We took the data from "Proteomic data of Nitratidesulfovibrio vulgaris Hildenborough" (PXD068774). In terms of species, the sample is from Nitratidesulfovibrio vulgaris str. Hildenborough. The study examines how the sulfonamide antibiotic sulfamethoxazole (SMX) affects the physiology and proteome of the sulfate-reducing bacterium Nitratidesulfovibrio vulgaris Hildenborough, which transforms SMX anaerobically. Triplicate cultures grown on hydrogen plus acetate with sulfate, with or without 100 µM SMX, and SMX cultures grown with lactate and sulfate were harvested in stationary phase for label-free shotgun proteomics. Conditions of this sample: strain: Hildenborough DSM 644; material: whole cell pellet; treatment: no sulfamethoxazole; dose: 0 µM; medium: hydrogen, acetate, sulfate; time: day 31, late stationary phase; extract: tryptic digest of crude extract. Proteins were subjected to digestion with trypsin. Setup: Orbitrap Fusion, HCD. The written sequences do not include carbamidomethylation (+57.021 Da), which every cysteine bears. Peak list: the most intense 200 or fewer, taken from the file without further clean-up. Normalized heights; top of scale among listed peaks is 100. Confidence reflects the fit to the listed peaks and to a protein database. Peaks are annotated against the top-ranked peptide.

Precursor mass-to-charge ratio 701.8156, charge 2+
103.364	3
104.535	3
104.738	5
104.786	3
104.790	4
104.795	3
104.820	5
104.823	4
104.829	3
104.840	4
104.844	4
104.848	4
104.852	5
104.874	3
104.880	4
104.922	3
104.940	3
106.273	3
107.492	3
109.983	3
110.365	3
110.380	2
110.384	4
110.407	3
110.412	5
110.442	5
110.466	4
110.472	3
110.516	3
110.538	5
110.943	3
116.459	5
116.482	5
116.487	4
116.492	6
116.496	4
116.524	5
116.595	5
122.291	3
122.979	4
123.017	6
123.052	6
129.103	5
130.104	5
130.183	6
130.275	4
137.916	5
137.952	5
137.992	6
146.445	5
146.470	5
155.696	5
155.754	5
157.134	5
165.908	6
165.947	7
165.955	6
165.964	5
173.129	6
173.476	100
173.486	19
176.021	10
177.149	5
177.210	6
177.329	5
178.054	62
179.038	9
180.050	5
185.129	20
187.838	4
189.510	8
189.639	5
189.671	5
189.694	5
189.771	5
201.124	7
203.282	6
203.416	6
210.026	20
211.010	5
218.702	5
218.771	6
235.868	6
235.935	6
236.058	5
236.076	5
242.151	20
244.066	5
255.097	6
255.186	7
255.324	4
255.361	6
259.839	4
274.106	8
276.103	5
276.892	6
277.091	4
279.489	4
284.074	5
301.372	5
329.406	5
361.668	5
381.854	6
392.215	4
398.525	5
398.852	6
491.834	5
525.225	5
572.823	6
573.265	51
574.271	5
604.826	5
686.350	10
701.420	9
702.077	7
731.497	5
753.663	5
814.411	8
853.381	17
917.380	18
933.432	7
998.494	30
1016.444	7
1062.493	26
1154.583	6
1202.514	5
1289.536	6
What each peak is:
y1-H2O 129.103
a2 173.129
b2 201.124
y7-CH4SO 853.381
y7 917.380
y8 1016.444
y10 1202.514
y11 1289.536
Proposed peptide: ISGEVMAEYM[Oxidation]EK
Match confidence: 60%
Could also be: ISGEVM[Oxidation]AEYMEK - 30%
Too few site-determining ions to place the modification firmly.
Protein match: Aldehyde:ferredoxin oxidoreductase, tungsten-containing (aor, Q72CV4) | Position in protein: 274-285 | Organism: Nitratidesulfovibrio vulgaris